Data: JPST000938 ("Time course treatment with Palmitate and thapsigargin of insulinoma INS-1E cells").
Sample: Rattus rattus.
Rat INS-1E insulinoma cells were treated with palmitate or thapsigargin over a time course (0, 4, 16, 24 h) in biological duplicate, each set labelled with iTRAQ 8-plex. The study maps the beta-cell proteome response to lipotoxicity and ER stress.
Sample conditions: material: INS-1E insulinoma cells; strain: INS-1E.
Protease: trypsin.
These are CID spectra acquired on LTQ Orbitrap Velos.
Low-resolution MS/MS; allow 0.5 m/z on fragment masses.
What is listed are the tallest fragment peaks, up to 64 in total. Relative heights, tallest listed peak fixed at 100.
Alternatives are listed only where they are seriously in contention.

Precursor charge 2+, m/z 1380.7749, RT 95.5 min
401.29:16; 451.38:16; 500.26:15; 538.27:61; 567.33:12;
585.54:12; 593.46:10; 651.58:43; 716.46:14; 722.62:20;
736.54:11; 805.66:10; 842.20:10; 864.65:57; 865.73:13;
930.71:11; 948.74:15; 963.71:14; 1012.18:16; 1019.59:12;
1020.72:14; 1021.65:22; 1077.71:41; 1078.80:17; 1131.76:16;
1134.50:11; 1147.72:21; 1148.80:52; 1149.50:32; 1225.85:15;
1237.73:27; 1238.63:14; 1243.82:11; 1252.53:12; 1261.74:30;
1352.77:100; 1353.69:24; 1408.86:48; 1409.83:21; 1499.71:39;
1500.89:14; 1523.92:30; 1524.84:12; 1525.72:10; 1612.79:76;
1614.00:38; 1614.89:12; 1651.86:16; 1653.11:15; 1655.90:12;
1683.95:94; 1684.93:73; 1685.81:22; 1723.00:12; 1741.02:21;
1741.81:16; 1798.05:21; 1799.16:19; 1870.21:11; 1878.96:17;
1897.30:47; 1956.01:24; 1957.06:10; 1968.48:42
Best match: (+42.01)-TDAAVSFAK(+304.21)DFLAGGVAAAISK(+304.21)
Confidence in the match: secure
PTMs: acetylation on the N-terminus, an iTRAQ 8-plex tag on K9 and an iTRAQ 8-plex tag on K22
Error: +1.2 ppm
Bonds covered: 15 of 21
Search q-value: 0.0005
Neutral mass: 2759.535 Da
Residues whose order the peaks leave open: T1-A4, S6-A8
Fragment ions: 401.29 is b4; 451.38 is y1; 500.26 is b5; 538.27 is y2; 651.58 is y3; 716.46 is b7-H2O; 722.62 is y4; 805.66 is b8; 864.65 is y6; 865.73 is y6 13C; 963.71 is y7; 1020.72 is y8; 1077.71 is y9; 1078.80 is y9 13C; 1148.80 is y10; 1237.73 is b9; 1238.63 is b9 13C; 1243.82 is y11-H2O; 1261.74 is y11; 1352.77 is b10; 1353.69 is b10 13C; 1408.86 is y12; 1409.83 is y12 13C; 1499.71 is b11; 1500.89 is b11 13C; 1523.92 is y13; 1524.84 is y13 13C; 1612.79 is b12; 1655.90 is a13; 1683.95 is b13; 1684.93 is b13 13C; 1723.00 is b14-H2O; 1741.02 is b14; 1798.05 is b15; 1799.16 is b15 13C; 1878.96 is b16-H2O; 1897.30 is b16; 1956.01 is y14; 1957.06 is y14 13C